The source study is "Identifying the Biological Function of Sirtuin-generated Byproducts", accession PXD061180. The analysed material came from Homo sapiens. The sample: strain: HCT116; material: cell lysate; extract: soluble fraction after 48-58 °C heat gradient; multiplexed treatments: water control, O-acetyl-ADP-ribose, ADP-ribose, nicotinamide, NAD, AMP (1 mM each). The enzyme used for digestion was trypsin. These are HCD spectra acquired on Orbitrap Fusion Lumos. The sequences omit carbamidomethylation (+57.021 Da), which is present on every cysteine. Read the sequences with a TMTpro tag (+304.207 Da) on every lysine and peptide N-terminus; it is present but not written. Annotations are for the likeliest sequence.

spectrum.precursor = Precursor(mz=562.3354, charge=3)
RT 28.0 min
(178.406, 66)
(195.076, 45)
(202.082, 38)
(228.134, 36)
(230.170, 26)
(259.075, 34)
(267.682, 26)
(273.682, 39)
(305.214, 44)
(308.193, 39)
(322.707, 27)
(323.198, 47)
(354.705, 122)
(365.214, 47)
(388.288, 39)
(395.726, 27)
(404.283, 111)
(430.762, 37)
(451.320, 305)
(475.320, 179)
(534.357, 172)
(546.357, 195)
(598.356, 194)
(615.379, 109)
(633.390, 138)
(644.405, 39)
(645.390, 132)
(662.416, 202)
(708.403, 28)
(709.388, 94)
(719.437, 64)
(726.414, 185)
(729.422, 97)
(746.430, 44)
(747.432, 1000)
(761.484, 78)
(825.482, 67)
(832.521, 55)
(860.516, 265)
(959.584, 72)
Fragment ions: 451.320 is y1, 598.356 is y2, 726.414 is y3, 825.482 is y4, 404.283 is b1, 475.320 is b2, 546.357 is b3, 633.390 is b4, 747.432 is b5, 860.516 is b6, 959.584 is b7, 534.357 is y2-CH4SO, 662.416 is y3-CH4SO, 708.403 is y3-H2O, 709.388 is y3-NH3, 761.484 is y4-CH4SO, 615.379 is b4-H2O, 729.422 is b5-H2O, 719.437 is a5, 832.521 is a6, 202.082 is int. SN, 228.134 is int. NI, 305.214 is tag ion
Proposed peptide: VAASNIVQM[+15.9949]K (prob. 99%)
Modified residues: oxidation on M9; Chemical formula: C61[13C]14H131N15[15N]4O21S; Theoretical neutral mass: 1683.9839 Da; Precursor mass error: +0.3 ppm; Matched intensity: 82%; Bond coverage: 9 of 9; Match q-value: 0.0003; Species: Homo sapiens; Measured neutral mass: 1683.984 Da; Order not fixed by the main ion series: none